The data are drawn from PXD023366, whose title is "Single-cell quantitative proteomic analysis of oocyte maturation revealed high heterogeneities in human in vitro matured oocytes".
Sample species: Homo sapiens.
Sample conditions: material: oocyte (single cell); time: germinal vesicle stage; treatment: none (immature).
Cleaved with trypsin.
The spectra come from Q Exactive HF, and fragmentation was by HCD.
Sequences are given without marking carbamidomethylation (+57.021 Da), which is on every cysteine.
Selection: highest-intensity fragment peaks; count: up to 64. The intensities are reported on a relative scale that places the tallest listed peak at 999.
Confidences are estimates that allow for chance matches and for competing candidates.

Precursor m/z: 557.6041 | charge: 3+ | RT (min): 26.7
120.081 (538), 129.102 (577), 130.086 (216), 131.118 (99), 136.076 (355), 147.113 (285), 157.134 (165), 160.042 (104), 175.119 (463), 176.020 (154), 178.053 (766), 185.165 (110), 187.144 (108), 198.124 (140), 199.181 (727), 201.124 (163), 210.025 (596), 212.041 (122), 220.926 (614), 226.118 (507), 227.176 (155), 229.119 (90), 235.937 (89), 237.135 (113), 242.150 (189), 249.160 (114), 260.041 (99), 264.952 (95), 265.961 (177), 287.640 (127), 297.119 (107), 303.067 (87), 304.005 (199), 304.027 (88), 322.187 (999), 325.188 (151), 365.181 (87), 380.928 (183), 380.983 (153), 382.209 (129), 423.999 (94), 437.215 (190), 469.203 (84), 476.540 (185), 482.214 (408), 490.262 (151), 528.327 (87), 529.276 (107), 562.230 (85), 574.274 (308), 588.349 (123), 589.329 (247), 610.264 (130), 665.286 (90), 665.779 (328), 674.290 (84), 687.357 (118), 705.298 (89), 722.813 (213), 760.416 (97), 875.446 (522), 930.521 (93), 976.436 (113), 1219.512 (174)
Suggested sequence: LLPQNECELHDFR
Match confidence: very high, 99%
PTMs: only the fixed ones | Share of listed intensity explained: 37% | Bond coverage: 9 of 12 | From protein: Growth/differentiation factor 9 (GDF9, O60383) | Neutral mass: 1669.790 Da | Order taken from the database: N5-E6, C7-E8
Annotation: 120.081: imm(F), 175.119: y1, 199.181: a2, 227.176: b2, 287.640: y4++, 322.187: y2, 437.215: y3, 469.203: internal PQNE, 482.214: y11+++, 574.274: y4, 610.264: y9++, 665.286: y10-H2O++, 665.779: y10-NH3++, 674.290: y10++, 687.357: y5, 722.813: y11++, 976.436: y7, 1219.512: y9